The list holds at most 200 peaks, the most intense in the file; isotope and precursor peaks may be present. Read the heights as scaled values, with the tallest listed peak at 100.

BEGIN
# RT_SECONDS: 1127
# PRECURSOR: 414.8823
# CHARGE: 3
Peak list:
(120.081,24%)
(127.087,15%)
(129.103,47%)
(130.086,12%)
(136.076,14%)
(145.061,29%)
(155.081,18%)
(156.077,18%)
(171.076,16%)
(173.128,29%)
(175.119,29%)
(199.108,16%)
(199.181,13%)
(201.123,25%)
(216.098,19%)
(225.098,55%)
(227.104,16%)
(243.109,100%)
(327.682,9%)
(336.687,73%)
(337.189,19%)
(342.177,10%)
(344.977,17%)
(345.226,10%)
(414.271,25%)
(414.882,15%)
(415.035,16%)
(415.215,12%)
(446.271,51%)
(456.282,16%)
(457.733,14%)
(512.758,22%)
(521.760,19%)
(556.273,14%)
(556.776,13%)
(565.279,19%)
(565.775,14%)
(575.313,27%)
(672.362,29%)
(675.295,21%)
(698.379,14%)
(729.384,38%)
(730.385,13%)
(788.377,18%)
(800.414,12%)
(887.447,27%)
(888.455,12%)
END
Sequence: ISGASEKDIVHS (very strong, 99%)
PTMs: none
Formula: C52H87N15O20
Theoretical neutral mass: 1241.6252 Da
Precursor mass error: -0.1 ppm
Matched intensity: 38%
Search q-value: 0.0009
Source protein: Glutamate dehydrogenase 1, mitochondrial (Glud1, P26443)
Taxon: Mus musculus
Termini: one end was not made by the enzyme
Residues whose order the peaks leave open: G3-A4, S5-E6, K7-D8, H11-S12
Peak assignments: 173.128 is a2, 201.123 is b2, 216.098 is internal SGA, 225.098 is y2-H2O, 243.109 is y2, 342.177 is y3, 414.882 is p³⁺, 415.215 is p³⁺ isotope, 456.282 is internal KDIV, 457.733 is y8²⁺, 512.758 is y10-H2O²⁺, 521.760 is y10²⁺, 556.273 is y11-H2O²⁺, 556.776 is y11-H2O²⁺ isotope, 565.279 is y11²⁺, 698.379 is y6, 788.377 is b8

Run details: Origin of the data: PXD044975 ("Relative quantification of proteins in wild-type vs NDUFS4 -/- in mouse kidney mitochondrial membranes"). The origin of the sample is Mus musculus. Conditions of this sample: material: kidney mitochondrial membranes; genotype: Ndufs4 knockout (-/-); health: Leigh syndrome model; time: age 4-5 weeks. Digestion was done with trypsin. Instrument: Q Exactive HF (fragmentation by HCD).